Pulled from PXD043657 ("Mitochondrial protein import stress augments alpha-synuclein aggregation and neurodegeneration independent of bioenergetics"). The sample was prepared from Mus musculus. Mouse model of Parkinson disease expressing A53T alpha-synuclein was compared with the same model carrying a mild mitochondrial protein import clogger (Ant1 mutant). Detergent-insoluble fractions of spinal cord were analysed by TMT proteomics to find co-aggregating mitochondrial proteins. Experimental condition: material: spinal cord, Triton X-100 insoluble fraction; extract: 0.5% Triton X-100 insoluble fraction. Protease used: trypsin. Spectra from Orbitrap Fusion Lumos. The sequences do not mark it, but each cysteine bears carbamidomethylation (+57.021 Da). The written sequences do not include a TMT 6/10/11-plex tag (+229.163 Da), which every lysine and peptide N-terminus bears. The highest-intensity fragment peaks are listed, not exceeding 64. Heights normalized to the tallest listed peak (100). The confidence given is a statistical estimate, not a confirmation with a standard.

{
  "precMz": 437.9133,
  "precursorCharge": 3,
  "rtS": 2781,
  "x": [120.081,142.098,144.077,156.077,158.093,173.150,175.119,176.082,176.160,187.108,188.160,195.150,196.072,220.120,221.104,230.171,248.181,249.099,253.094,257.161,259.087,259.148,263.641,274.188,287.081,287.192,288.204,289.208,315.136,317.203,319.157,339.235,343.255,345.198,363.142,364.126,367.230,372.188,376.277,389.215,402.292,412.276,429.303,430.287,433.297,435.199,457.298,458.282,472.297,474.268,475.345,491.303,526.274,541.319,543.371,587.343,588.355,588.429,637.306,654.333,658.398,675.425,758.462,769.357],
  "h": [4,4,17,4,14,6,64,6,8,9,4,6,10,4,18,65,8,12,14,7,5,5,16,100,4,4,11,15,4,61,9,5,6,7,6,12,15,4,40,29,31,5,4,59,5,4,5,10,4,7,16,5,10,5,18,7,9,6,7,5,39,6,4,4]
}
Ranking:
1. SILDQHDVR [0.99]
Mods: only the fixed ones; Chemical formula: C53[13C]4H95N16[15N]O18; Calculated monoisotopic mass: 1310.7146 Da; Share of listed intensity explained: 63%; Backbone bonds with an ion: 8 of 8; From protein: Prostamide/prostaglandin F synthase (Prxl2b, Q9DB60); Neutral mass: 1310.718 Da
Annotated peaks:
158.093 → y1-17
175.119 → y1
230.171 → cleaved tag
253.094 → internal HD
257.161 → y2-17
263.641 → y4(2+)
274.188 → y2
289.208 → a1
317.203 → b1
319.157 → y5-17(2+)
372.188 → y3-17
389.215 → y3
402.292 → a2
412.276 → b2-18
430.287 → b2
526.274 → y4
543.371 → b3
637.306 → y5-17
654.333 → y5
658.398 → b4
769.357 → y6